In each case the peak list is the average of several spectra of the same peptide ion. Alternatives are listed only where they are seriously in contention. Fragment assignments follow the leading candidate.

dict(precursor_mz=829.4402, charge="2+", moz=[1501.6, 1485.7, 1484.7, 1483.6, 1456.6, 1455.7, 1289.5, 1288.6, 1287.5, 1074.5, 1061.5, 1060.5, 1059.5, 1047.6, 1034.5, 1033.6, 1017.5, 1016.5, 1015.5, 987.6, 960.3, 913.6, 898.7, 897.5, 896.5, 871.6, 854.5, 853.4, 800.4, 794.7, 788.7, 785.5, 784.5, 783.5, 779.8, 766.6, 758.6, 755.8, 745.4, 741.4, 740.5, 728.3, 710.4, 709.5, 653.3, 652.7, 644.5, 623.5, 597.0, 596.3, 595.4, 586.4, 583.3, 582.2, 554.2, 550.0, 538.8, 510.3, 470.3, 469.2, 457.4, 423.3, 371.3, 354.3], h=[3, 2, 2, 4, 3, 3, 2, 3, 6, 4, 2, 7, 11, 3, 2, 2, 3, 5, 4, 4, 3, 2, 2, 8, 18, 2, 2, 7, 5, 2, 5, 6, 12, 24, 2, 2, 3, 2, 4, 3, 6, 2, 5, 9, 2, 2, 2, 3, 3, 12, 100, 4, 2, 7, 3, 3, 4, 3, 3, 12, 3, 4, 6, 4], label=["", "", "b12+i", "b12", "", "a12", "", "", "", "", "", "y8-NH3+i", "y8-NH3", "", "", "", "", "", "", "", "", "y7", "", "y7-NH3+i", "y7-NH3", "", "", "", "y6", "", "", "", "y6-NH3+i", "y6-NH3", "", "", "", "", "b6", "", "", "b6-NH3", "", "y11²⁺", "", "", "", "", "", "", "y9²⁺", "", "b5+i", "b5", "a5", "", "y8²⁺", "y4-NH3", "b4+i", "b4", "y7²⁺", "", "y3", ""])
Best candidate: Q[-17.0265]ELDLYIC[+57.0215]LRPVR [confident]
Calculated mass: 1656.8658 Da
Intensity explained: 64%
Protein: Isocitrate dehydrogenase [NADP] (icd, P08200)
Protein positions: 120-132
Order not fixed by the main ion series: Q1-E2, L3-D4, C8-R10, P11-V12

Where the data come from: The sample was obtained from Escherichia coli. Spectra were acquired by CID fragmentation. The fragment scans are low resolution (about ±0.5 m/z).